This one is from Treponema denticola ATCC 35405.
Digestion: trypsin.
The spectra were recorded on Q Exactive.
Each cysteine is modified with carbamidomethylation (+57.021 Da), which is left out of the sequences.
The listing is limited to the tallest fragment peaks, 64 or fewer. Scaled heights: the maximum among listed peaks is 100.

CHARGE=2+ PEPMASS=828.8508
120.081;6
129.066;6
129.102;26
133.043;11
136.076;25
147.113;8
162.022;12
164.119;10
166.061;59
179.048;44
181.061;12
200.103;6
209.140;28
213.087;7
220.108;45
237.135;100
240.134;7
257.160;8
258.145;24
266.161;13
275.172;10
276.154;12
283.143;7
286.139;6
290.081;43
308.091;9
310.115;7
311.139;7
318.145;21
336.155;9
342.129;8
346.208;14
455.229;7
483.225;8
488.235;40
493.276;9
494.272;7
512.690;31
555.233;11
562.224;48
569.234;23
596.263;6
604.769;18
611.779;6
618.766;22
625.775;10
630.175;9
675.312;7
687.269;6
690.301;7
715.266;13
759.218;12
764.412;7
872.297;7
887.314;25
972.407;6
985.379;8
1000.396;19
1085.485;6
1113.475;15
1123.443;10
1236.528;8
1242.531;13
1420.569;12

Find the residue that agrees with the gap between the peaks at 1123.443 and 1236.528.
Subtraction gives 113.085, which matches the residue mass of leucine or isoleucine (L/I) (113.084).

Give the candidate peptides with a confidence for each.
VHKECCHGDLLEC
Match confidence: very strong
Close rivals: none

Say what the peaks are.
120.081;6 [?]
129.066;6 [?]
129.102;26 [?]
133.043;11 [Imm-C(cam)]
136.076;25 [?]
147.113;8 [?]
162.022;12 [?]
164.119;10 [?]
166.061;59 [?]
179.048;44 [y1+]
181.061;12 [?]
200.103;6 [?]
209.140;28 [a2+]
213.087;7 [?]
220.108;45 [?]
237.135;100 [b2+]
240.134;7 [?]
257.160;8 [?]
258.145;24 [?]
266.161;13 [?]
275.172;10 [?]
276.154;12 [?]
283.143;7 [?]
286.139;6 [int. GDL]
290.081;43 [y2-H2O+]
308.091;9 [y2+]
310.115;7 [int. HGD]
311.139;7 [?]
318.145;21 [?]
336.155;9 [?]
342.129;8 [?]
346.208;14 [?]
455.229;7 [?]
483.225;8 [?]
488.235;40 [?]
493.276;9 [?]
494.272;7 [b4+]
512.690;31 [?]
555.233;11 [int. HKEC]
562.224;48 [b9++]
569.234;23 [?]
596.263;6 [?]
604.769;18 [?]
611.779;6 [?]
618.766;22 [b10++]
625.775;10 [?]
630.175;9 [?]
675.312;7 [b11++]
687.269;6 [?]
690.301;7 [?]
715.266;13 [?]
759.218;12 [?]
764.412;7 [?]
872.297;7 [?]
887.314;25 [?]
972.407;6 [?]
985.379;8 [y8-H2O+]
1000.396;19 [?]
1085.485;6 [?]
1113.475;15 [?]
1123.443;10 [b9+]
1236.528;8 [b10+]
1242.531;13 [?]
1420.569;12 [y11+]